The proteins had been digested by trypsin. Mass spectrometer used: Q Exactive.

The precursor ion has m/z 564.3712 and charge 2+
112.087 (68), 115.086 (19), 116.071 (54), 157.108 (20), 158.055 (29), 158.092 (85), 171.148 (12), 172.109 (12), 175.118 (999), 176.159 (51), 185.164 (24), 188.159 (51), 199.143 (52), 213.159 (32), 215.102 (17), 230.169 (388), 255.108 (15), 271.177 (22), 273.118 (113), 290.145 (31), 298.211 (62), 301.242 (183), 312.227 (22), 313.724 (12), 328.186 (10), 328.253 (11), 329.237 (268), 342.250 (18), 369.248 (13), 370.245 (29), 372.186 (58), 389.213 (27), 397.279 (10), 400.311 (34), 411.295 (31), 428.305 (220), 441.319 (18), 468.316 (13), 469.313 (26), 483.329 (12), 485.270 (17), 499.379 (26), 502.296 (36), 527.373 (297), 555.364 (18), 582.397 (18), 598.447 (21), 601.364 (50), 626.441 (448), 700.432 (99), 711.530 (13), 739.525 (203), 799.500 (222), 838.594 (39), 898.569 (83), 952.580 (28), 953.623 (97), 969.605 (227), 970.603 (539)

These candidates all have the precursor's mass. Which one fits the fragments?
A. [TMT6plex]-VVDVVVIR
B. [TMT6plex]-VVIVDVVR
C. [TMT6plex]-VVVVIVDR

C fits best.

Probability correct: 99%
Interpreted peaks: 175.118: y1; 290.145: y2; 389.213: y3; 502.296: y4; 601.364: y5; 700.432: y6; 799.500: y7; 329.237: b1; 428.305: b2; 527.373: b3; 626.441: b4; 739.525: b5; 838.594: b6; 953.623: b7; 157.108: y1-18; 158.092: y1-17; 273.118: y2-17; 372.186: y3-17; 485.270: y4-17; 301.242: a1; 400.311: a2; 499.379: a3; 598.447: a4; 711.530: a5; 555.364: precursor-18^2+; 171.148: int VV-28; 185.164: int VI-28; 199.143: int VV; 213.159: int VI; 215.102: int VD; 298.211: int VVV; 312.227: int VVI; 328.186: int IVD; 411.295: int VVVI; 112.087: immonium R-17; 230.169: tag ion